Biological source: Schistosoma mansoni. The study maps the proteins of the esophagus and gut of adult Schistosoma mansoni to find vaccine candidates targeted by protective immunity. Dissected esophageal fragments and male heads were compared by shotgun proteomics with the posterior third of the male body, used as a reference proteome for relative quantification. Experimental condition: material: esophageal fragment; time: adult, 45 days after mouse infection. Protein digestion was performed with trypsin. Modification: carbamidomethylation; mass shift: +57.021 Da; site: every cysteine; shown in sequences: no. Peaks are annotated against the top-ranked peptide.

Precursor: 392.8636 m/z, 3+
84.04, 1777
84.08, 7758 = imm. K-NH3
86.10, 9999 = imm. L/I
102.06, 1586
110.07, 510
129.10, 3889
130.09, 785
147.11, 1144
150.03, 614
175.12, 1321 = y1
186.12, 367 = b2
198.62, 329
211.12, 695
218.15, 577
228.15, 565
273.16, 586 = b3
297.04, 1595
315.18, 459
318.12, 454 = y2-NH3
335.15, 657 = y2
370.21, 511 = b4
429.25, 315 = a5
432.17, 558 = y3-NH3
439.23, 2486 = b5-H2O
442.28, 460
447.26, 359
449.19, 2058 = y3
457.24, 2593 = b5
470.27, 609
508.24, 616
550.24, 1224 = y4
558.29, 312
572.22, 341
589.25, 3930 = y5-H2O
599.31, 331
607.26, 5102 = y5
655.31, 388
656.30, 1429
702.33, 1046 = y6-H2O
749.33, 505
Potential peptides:
#1 KGSPSLGTNCR | confident, 99%
Mods: only the fixed ones
Chemical formula: C46H81N17O17S
Precursor mass error: -2.3 ppm
Species: Schistosoma mansoni
Observed mass: 1175.569 Da
Residues the ladder does not order: K1-G2